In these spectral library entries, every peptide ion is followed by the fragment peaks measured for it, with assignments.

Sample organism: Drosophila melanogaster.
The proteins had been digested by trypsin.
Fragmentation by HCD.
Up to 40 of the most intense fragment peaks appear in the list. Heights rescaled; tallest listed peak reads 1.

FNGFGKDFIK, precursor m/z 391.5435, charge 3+
  103.055 | 0.05
  120.082 | 1.00 [imm F]
  129.103 | 0.14 [y1-H2O]
  130.087 | 0.10 [y1-NH3]
  136.077 | 0.04
  147.113 | 0.13 [y1]
  165.103 | 0.02
  170.155 | 0.03
  172.072 | 0.03 [internal NG]
  175.120 | 0.02
  177.103 | 0.07 [internal GF-CO]
  185.166 | 0.02
  186.125 | 0.02 [internal GK]
  193.098 | 0.04
  205.099 | 0.02 [internal GF]
  209.708 | 0.17
  217.098 | 0.06
  233.166 | 0.02
  245.094 | 0.03 [b2-NH3]
  260.198 | 0.02 [y2]
  262.120 | 0.02 [b2]
  274.120 | 0.03
  276.168 | 0.06
  288.205 | 0.02
  291.124 | 0.03
  303.392 | 0.04
  319.141 | 0.02 [b3]
  407.267 | 0.03 [y3]
  448.222 | 0.02 [internal FGKD]
  456.758 | 0.02
  522.295 | 0.03 [y4]
  561.306 | 0.02
  564.315 | 0.04
  602.260 | 0.02
  650.391 | 0.02 [y5]
  652.316 | 0.02
  707.412 | 0.10 [y6]
  749.332 | 0.02 [b7-NH3]
  766.358 | 0.02 [b7]
  854.488 | 0.02 [y7]
P(correct): 99%

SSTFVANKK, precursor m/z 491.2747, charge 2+
  102.056 | 0.11
  110.072 | 0.29
  112.585 | 0.08
  120.082 | 0.09 [imm F]
  129.067 | 0.17
  129.103 | 0.48 [y1-H2O]
  130.087 | 0.17 [y1-NH3]
  147.077 | 0.25 [a2]
  147.113 | 0.32 [y1]
  175.072 | 0.16 [b2]
  178.054 | 0.11
  195.089 | 0.08
  203.119 | 0.09
  210.027 | 0.42
  210.081 | 0.15
  210.988 | 0.11
  211.000 | 1.00
  211.015 | 0.34
  211.024 | 0.39
  211.033 | 0.30
  211.042 | 0.16
  221.130 | 0.20
  231.114 | 0.09
  240.099 | 0.08
  246.182 | 0.17
  249.124 | 0.14
  258.110 | 0.27 [b3-H2O]
  261.157 | 0.07
  276.120 | 0.09 [b3]
  303.406 | 0.32
  332.194 | 0.08
  333.331 | 0.07
  460.289 | 0.29 [y4]
  464.263 | 0.21
  473.246 | 0.17
  474.240 | 0.09
  559.358 | 0.51 [y5]
  661.356 | 0.10
  706.430 | 0.35 [y6]
  807.476 | 0.26 [y7]
P(correct): 99%

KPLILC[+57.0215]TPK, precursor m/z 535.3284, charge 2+
  101.072 | 0.16
  101.108 | 0.10 [a1]
  110.072 | 0.30
  115.087 | 0.13
  120.081 | 0.24
  129.103 | 0.67 [y1-H2O]
  130.087 | 0.14 [y1-NH3]
  136.076 | 0.20
  147.113 | 0.23 [y1]
  157.134 | 0.08
  175.120 | 0.26
  183.150 | 0.21
  198.125 | 0.09
  199.181 | 0.09
  210.080 | 1.00
  211.145 | 0.16
  226.120 | 0.63
  226.156 | 0.19 [b2]
  244.167 | 0.34 [y2]
  303.388 | 0.18
  303.411 | 0.18
  310.177 | 0.44
  321.230 | 0.09 [b3-H2O]
  324.230 | 0.12 [internal PLI]
  389.183 | 0.20
  421.211 | 0.10
  438.235 | 0.09
  439.103 | 0.09
  471.279 | 0.10 [y8^2]
  500.254 | 0.10
  505.244 | 0.10 [y4]
  508.280 | 0.16
  526.819 | 0.08 [parent-NH3^2]
  584.415 | 0.12
  618.330 | 0.18 [y5]
  675.944 | 0.11
  731.415 | 0.34 [y6]
  826.487 | 0.10 [b7]
  844.504 | 0.28 [y7]
  941.552 | 0.65 [y8]
P(correct): 99%